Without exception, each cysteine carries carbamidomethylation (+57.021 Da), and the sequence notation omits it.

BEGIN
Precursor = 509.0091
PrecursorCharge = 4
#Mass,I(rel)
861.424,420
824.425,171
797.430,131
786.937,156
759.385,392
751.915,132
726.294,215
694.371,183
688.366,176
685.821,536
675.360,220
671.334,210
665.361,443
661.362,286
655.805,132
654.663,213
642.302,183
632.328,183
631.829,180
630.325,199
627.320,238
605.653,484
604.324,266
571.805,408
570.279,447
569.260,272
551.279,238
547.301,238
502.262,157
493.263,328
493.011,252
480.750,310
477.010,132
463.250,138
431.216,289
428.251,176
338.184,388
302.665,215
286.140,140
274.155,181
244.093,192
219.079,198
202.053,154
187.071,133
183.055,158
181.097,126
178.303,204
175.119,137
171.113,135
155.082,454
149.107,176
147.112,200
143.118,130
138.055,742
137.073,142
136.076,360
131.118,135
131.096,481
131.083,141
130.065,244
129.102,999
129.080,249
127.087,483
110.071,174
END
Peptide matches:
  AM(ox)DQALKEGIVGEAGPM(ox)KR | very strong, 99%
Chemical formula: C84H145N25O29S2
Error: -0.4 ppm
Matched intensity: 33%
Marked peaks:
155.082  b2-CH4SO
175.119  y1
219.079  b2
274.155  y4 2+
286.140  int. VGE
302.665  y5 2+
338.184  y6 2+
428.251  int. LKEG
431.216  y8 2+
463.250  y13 3+
480.750  y9 2+
493.011  precursor-CH4SO 4+
493.263  precursor-CH4SO 4+ iso1
547.301  y4
604.324  y5
605.653  y17 3+
630.325  y12 2+
654.663  y18 3+
675.360  y6
694.371  y13 2+
797.430  y8-CH4SO
861.424  y8

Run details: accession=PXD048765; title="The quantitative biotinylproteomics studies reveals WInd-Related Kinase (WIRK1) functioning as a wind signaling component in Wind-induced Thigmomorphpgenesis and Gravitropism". Source organism: Arabidopsis thaliana. Aerial tissue urea extraction, streptavidin enrichment of biotinylproteins, SDS-PAGE in-gel trypsin digestion, streptavidin enrichment of biotinylpeptides, C18 nanoLC, Orbitrap Fusion Lumos, HCD, data-dependent acquisition. Sample conditions: material: aerial parts; treatment: wind 4 m/s for 5 min; genotype: MKK2-TurboID transgenic. Mass spectrometer: Orbitrap Fusion Lumos.